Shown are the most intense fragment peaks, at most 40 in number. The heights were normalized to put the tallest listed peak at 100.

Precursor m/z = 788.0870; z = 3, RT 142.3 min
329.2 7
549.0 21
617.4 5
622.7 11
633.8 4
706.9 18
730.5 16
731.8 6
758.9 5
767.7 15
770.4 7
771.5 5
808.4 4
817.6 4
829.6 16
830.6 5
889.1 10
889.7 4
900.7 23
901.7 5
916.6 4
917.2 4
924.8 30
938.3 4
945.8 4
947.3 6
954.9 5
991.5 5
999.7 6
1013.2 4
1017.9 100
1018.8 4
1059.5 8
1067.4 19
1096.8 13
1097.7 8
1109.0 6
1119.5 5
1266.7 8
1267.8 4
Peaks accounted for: 329.2 b3, 549.0 y10++, 617.4 y5, 622.7 y11++, 633.8 b10++, 730.5 y6, 767.7 b13++, 829.6 y7, 830.6 y7 iso1, 889.1 y15++, 900.7 y8, 901.7 y8 iso1, 924.8 y16++, 938.3 b16++, 991.5 b8, 999.7 y9, 1017.9 y17++, 1067.4 y18++, 1096.8 y10, 1097.7 y10 iso1, 1119.5 b9, 1266.7 b10, 1267.8 b10 iso1
Peptide candidates: {"NDVWANQYKFPVAVIEEVLK": 0.99}
Modified residues: none
Formula: C111H168N26O31
Calculated monoisotopic mass: 2361.2369 Da
Precursor error: +1.0 ppm
Explained intensity: 78%
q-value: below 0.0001
Source protein: NADH-dependent flavin oxidoreductase (NWMN_0826, A0A0H3KBS1)
Protein positions: 193-212
Organism: Staphylococcus aureus
Measured neutral mass: 2361.239 Da

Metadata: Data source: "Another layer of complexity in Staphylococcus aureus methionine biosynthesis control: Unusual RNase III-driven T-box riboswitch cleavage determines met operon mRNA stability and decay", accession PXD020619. The sample was taken from Staphylococcus aureus subsp. aureus str. Newman. Cleaved with trypsin. Dissociation method: CID. Fragments were measured at unit resolution, so match them within 0.5 m/z.